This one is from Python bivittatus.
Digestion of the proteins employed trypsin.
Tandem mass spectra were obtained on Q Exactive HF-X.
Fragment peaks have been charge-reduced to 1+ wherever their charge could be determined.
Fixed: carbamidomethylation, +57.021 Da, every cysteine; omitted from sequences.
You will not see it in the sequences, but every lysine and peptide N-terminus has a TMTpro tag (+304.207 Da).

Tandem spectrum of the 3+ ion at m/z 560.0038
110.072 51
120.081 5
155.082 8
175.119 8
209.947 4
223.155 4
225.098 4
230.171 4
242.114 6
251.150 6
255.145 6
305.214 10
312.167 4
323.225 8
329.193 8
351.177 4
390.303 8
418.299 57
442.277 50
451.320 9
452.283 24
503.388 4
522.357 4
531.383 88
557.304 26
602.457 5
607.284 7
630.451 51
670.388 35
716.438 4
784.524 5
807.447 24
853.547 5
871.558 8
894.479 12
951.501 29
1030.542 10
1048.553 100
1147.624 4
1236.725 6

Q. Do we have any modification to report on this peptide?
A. No, there is none to report.

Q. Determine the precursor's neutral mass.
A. It comes to 1676.990 Da, via (m/z − 1.00728) × 3.

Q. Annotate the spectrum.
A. {"1048.553": "y10", "531.383": "b2", "418.299": "b1", "630.451": "b3", "110.072": "imm(H)", "442.277": "y4", "670.388": "y6", "951.501": "y9", "557.304": "y5", "807.447": "y7", "894.479": "y8", "305.214": "tag ion", "1030.542": "y10-18", "155.082": "int. PG", "390.303": "a1", "871.558": "b6", "175.119": "y1", "329.193": "y3", "607.284": "int. PGSHLD", "255.145": "y2-17", "251.150": "int. HL", "1236.725": "b9", "242.114": "int. PGS", "784.524": "b5", "602.457": "a3", "853.547": "b6-18", "225.098": "int. SH", "1147.624": "y11", "223.155": "int. HL-28", "312.167": "y3-17", "503.388": "a2"}

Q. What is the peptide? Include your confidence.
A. LLVPGSHLDLGPR
Conf.: firm